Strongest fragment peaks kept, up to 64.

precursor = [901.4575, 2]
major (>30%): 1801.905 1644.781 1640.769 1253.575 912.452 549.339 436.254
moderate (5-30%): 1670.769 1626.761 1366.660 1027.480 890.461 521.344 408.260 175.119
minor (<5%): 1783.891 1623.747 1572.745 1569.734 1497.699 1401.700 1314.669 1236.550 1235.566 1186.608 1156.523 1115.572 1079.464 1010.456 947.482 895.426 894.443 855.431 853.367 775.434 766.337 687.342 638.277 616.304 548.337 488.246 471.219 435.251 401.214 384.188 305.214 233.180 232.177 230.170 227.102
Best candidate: [TMTpro]-MIPEDGPAAQSPER [99%]
PTMs: a TMTpro tag on the N-terminus
Chemical formula: C70[13C]7H125N19[15N]2O26S
Calculated mass: 1800.9001 Da
Taxon: Rattus norvegicus
Precursor neutral mass: 1800.900 Da
Order not shown by the fragments: P7-A8, P12-E13
Fragment assignments: 175.119 -> y1+, 227.102 -> internal PE, 305.214 -> tag ion, 384.188 -> y3-NH3+, 401.214 -> y3+, 408.260 -> a1+, 436.254 -> b1+, 471.219 -> y4-NH3+, 488.246 -> y4+, 521.344 -> a2+, 549.339 -> b2+, 616.304 -> y5+, 687.342 -> y6+, 775.434 -> b4+, 855.431 -> y8+, 890.461 -> b5+, 894.443 -> y9-H2O+, 895.426 -> y9-NH3+, 912.452 -> y9+, 947.482 -> b6+, 1010.456 -> y10-NH3+, 1027.480 -> y10+, 1115.572 -> b8+, 1156.523 -> y11+, 1186.608 -> b9+, 1235.566 -> y12-H2O+, 1236.550 -> y12-NH3+, 1253.575 -> y12+, 1314.669 -> b10+, 1366.660 -> y13+, 1401.700 -> b11+, 1801.905 -> precursor+

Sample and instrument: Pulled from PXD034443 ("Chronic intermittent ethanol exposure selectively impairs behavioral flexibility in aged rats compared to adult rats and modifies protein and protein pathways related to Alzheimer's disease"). The material is from Rattus norvegicus. Proteolytic enzyme: trypsin. Mass spectrometer used: Q Exactive HF.